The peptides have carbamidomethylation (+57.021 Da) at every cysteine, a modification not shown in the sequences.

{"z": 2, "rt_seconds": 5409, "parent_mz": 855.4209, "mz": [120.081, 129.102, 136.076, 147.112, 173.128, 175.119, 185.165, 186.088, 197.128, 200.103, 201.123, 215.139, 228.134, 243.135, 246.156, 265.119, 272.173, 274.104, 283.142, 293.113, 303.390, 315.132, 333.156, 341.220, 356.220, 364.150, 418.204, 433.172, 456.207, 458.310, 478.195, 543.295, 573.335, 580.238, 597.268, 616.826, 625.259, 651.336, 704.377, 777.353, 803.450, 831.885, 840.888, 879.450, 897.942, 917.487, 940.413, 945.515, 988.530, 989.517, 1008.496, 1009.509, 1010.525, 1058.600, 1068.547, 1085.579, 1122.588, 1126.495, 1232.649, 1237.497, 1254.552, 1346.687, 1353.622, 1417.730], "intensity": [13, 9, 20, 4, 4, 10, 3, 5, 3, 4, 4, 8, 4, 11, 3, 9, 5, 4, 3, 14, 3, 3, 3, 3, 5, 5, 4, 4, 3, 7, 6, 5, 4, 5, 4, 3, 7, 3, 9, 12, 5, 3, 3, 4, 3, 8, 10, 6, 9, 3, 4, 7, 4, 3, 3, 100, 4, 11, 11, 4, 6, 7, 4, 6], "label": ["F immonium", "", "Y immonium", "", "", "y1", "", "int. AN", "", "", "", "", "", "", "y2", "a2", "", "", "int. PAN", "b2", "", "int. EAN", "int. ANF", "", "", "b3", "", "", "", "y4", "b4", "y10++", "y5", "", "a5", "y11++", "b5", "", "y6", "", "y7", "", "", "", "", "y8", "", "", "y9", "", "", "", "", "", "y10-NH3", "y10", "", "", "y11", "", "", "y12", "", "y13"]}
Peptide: YEANFPANVMDVIAR
Confidence: almost certain
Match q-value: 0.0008; Termini: one end was not made by the enzyme

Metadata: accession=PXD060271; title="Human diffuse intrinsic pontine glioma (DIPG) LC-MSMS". Sample origin: Homo sapiens. The sample: material: cells; extract: anti-Flag immunoprecipitation. Peptides were produced with trypsin as the protease. Spectra were recorded on Q Exactive HF using HCD fragmentation.